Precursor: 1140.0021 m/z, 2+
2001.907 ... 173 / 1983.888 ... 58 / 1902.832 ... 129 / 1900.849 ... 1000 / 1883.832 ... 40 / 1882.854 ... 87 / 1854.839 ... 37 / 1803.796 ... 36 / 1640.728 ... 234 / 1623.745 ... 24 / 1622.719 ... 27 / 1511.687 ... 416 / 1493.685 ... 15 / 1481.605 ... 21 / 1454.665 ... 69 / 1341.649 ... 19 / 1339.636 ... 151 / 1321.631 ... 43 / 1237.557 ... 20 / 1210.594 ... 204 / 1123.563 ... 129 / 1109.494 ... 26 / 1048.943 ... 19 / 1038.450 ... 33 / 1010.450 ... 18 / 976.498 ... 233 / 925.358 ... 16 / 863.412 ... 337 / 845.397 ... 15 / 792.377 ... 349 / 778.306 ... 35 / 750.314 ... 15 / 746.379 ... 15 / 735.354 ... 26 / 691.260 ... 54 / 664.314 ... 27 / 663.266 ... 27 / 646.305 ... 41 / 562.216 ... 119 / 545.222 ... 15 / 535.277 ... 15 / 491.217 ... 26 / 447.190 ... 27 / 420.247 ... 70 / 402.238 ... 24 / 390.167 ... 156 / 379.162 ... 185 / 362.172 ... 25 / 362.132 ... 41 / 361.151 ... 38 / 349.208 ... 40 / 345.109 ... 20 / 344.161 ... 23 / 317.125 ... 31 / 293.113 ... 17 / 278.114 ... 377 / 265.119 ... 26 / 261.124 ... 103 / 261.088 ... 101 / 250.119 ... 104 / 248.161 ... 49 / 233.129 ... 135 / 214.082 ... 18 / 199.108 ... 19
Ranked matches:
#1 NYTPYEGDESFLAGAT(+27.99)DATTK [0.90]
Mods: formylation on T16
Chemical formula: C99H143N23O39
Mass error: -0.7 ppm
Backbone bonds with an ion: 18 of 20
Measured neutral mass: 2277.990 Da
Order not fixed by the main ion series: N1-Y2, T20-K21
Marked peaks: 248.161 (y2); 349.208 (y3); 420.247 (y4); 535.277 (y5); 664.314 (y6); 735.354 (y7); 792.377 (y8); 863.412 (y9); 976.498 (y10); 1123.563 (y11); 1210.594 (y12); 1339.636 (y13); 1454.665 (y14); 1511.687 (y15); 1640.728 (y16); 1803.796 (y17); 1900.849 (y18); 2001.907 (y19); 278.114 (b2); 379.162 (b3); 402.238 (y4-H2O); 646.305 (y6-H2O); 845.397 (y9-H2O); 1321.631 (y13-H2O); 1493.685 (y15-H2O); 1622.719 (y16-H2O); 1882.854 (y18-H2O); 1883.832 (y18-NH3); 1983.888 (y19-H2O); 261.088 (b2-NH3); 361.151 (b3-H2O); 362.132 (b3-NH3); 750.314 (b6-H2O); 250.119 (a2); 199.108 (int(TP)); 233.129 (int(PY-CO)); 261.124 (int(PY)); 265.119 (int(YT)); 293.113 (int(YE)); 344.161 (int(YTP-H2O)); 362.172 (int(YTP)); 390.167 (int(PYE)); 447.190 (int(PYEG)); 491.217 (int(TPYE)); 562.216 (int(PYEGD)); 691.260 (int(PYEGDE))

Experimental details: Sample origin: Enterobacter cloacae. Experimental condition: strain: ATCC 23355; material: cell lysate; extract: streptavidin enrichment of click-labelled proteins. The digestion used trypsin. Instrument used: Q Exactive Plus. Charge deconvolution was applied to those fragments whose charge was readable.